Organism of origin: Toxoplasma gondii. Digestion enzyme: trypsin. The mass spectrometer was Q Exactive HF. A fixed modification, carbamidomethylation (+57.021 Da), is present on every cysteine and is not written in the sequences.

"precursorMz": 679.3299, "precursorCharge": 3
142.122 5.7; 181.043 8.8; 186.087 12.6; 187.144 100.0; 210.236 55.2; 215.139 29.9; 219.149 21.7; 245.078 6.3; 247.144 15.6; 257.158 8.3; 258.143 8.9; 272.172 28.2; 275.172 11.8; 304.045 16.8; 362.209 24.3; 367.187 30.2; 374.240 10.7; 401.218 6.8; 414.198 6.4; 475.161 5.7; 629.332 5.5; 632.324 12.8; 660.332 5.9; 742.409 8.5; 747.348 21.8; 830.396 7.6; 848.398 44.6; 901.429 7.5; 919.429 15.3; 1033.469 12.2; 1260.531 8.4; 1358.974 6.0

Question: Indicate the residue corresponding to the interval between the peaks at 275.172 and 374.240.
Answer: The two peaks differ by 99.068; this matches valine (V), residue mass 99.068.

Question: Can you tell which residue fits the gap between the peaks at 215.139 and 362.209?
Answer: Measured gap 147.070 versus residue mass 147.068: a match to phenylalanine (F).

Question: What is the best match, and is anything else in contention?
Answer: TIFVANLDENATDEEVQK
Chance of being right: 99%

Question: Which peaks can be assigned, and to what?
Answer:
a2 187.144
y7 848.398
b2 215.139
b3 362.209
y6 747.348
FV-CO internal 219.149
FV internal 247.144
y8 919.429
y5 632.324
AN internal 186.087
y9 1033.469
y2 275.172
y3 374.240
y2-NH3 258.143
b7-NH3 742.409
y11-NH3 1260.531
y2-H2O 257.158
y7-H2O 830.396
y8-H2O 901.429
ANLD internal 414.198
DE internal 245.078
b6-NH3 629.332

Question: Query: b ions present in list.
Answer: b2 and b3.

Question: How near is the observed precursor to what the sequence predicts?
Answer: Since the calculated m/z is 679.3321, the error works out to -3.3 ppm.

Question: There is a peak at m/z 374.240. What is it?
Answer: m/z: 374.240 | Ion: y3 | Description: the last 3 residues (VQK), charge 1+